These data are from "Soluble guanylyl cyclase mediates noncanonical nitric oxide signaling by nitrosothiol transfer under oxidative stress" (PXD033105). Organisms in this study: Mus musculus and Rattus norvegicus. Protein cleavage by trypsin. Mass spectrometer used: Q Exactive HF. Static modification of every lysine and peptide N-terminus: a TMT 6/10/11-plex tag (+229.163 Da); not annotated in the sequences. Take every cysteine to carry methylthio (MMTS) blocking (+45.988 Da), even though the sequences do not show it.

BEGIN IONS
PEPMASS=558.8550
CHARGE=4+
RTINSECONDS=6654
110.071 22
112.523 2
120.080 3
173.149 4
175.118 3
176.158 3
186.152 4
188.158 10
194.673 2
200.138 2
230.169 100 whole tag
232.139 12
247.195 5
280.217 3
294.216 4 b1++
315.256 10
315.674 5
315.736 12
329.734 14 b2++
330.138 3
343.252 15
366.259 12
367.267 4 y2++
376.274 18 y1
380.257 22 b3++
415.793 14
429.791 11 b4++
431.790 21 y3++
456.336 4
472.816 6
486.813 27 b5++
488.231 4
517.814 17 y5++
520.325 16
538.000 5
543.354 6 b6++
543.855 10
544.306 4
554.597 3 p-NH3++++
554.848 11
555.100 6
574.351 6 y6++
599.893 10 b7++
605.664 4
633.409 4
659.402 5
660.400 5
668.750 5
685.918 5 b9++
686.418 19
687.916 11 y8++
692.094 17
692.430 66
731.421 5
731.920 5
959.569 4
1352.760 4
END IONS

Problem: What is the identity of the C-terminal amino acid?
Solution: Lysine [K].

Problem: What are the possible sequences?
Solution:
1. KATVNLLGDEKK, secure, 99%

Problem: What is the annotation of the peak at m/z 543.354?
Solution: m/z 543.354 = b6++; the first 6 residues (KATVNL), charge 2+.

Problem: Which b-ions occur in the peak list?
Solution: b1, b2, b3, b4, b5, b6, b7 and b9.